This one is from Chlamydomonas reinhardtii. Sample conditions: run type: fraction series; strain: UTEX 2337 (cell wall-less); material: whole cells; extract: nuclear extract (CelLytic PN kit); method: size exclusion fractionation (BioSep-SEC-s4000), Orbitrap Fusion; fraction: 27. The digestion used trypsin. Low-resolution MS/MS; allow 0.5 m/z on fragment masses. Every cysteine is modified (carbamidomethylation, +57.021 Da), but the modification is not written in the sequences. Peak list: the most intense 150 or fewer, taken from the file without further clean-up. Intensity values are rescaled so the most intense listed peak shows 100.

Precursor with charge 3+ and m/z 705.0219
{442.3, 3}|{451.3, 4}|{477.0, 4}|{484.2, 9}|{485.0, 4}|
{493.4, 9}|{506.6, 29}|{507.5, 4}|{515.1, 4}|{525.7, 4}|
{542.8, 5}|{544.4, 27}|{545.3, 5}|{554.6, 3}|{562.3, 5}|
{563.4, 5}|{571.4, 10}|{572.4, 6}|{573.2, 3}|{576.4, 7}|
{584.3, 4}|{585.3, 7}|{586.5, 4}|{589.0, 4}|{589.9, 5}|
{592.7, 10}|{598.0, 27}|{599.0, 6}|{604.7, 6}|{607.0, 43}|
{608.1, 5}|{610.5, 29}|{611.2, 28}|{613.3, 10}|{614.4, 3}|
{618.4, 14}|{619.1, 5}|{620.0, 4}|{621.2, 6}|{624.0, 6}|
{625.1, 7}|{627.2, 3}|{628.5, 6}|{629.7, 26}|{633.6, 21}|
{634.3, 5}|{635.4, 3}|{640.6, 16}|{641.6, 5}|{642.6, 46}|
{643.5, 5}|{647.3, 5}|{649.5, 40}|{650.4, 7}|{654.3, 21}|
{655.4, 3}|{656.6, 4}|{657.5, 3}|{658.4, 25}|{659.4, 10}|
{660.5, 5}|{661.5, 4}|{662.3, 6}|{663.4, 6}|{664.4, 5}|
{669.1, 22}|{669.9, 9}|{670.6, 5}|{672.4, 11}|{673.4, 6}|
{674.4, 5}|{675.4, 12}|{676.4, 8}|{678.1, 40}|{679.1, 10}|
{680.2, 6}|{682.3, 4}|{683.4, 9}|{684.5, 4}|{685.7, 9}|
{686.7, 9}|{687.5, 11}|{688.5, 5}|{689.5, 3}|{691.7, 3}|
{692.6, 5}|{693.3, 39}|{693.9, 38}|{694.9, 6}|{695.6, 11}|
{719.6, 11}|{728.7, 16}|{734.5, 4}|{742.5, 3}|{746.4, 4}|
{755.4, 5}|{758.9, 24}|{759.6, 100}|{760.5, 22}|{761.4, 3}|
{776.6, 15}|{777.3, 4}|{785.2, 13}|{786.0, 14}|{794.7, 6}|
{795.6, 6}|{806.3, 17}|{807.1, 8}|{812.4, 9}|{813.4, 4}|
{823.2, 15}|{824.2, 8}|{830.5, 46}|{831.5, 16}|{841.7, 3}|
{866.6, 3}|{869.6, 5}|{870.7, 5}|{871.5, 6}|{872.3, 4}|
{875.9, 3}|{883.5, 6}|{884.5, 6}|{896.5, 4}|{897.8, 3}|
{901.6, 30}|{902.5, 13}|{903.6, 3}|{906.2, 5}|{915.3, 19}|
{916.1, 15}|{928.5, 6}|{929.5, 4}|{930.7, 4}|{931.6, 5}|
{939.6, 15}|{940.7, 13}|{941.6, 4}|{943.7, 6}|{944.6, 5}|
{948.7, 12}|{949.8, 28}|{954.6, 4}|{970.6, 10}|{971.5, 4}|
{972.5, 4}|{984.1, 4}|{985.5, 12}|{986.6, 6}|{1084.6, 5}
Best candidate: SQSEDKPVVNGAAATNPAGTAK
Estimated probability: 99%
Mods: none; Calculated mass: 2112.0447 Da; Precursor error: -0.4 ppm; Bonds covered: 12 of 21; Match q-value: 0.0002; Measured neutral mass: 2112.044 Da; Order not shown by the fragments: S1-Q2, S3-K6, P7-V8, P17-T20, A21-K22
Assignments:
544.4: y6
545.3: y6 M+1
571.4: b11^2
607.0: b12^2
633.6: b13-H2O^2 or y20^3
642.6: b13^2
658.4: y7
659.4: y7 M+1
675.4: b6
678.1: b14^2
728.7: b15^2
759.6: y8
760.5: y8 M+1
830.5: y9
831.5: y9 M+1
871.5: b8
901.6: y10
902.5: y10 M+1
948.7: b20^2
949.8: y20^2
970.6: b9
971.5: b9 M+1
1084.6: b10